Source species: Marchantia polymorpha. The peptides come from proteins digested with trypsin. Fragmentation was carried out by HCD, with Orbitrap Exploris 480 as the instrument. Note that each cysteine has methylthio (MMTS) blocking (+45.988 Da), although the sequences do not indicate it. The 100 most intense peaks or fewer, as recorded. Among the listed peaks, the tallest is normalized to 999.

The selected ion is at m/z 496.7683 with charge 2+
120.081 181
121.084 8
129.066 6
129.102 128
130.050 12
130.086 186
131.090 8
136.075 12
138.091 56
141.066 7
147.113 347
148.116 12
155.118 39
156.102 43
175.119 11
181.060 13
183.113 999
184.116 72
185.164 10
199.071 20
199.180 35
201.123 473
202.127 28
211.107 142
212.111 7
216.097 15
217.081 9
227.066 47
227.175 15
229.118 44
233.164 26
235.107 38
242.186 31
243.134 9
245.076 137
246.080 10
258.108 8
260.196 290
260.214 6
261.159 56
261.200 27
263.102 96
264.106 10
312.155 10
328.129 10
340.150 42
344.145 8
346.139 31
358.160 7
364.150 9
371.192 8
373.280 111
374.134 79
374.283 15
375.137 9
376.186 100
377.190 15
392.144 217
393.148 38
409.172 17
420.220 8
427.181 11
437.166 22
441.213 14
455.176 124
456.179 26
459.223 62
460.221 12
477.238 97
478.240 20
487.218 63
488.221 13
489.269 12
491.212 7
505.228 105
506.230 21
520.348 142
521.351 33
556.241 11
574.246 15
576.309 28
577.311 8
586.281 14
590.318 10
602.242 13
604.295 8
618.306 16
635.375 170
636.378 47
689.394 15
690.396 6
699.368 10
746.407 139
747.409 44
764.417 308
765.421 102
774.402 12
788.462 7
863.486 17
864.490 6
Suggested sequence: EVEDFLIK (firm, 99%)
Modified residues: none
Calculated mass: 991.5226 Da
Mass error: -0.6 ppm
Backbone bonds with an ion: 7 of 7
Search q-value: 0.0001
Species: Marchantia polymorpha
Measured neutral mass: 991.522 Da
Order not fixed by the main ion series: none
Assigned peaks: 147.113 -> y1+ | 260.196 -> y2+ | 373.280 -> y3+ | 520.348 -> y4+ | 635.375 -> y5+ | 764.417 -> y6+ | 863.486 -> y7+ | 229.118 -> b2+ | 358.160 -> b3+ | 129.102 -> y1-H2O+ | 130.086 -> y1-NH3+ | 242.186 -> y2-H2O+ | 746.407 -> y6-H2O+ | 211.107 -> b2-H2O+ | 340.150 -> b3-H2O+ | 455.176 -> b4-H2O+ | 602.242 -> b5-H2O+ | 201.123 -> a2+ | 199.180 -> LI-CO internal | 217.081 -> ED-CO internal | 227.066 -> ED-H2O internal | 227.175 -> LI internal | 233.164 -> FL-CO internal | 235.107 -> DF-CO internal | 245.076 -> ED internal | 261.159 -> FL internal | 263.102 -> DF internal | 344.145 -> VED internal | 374.134 -> EDF-H2O internal | 376.186 -> DFL internal | 392.144 -> EDF internal | 489.269 -> DFLI internal | 491.212 -> VEDF internal | 505.228 -> EDFL internal | 120.081 -> immonium F | 121.084 -> immonium F isotope | 131.090 -> y1-NH3+ isotope | 148.116 -> y1+ isotope | 202.127 -> a2+ isotope | 212.111 -> b2-H2O+ isotope | 246.080 -> ED internal isotope | 261.200 -> y2+ isotope | 264.106 -> DF internal isotope | 374.283 -> y3+ isotope | 375.137 -> EDF-H2O internal isotope | 377.190 -> DFL internal isotope | 393.148 -> EDF internal isotope | 456.179 -> b4-H2O+ isotope | 506.230 -> EDFL internal isotope | 521.351 -> y4+ isotope | 636.378 -> y5+ isotope | 747.409 -> y6-H2O+ isotope | 765.421 -> y6+ isotope | 864.490 -> y7+ isotope
Likely co-fragmented peptide: SQIQEIVLVGGSTR, 3+, precursor 496.28. Ions: 175.119 -> y1+ | 216.097 -> b2+ | 420.220 -> y4+ | 477.238 -> y5+ | 576.309 -> y6+ | 586.281 -> b5+ | 689.394 -> y7+ | 699.368 -> b6+ | 788.462 -> y8+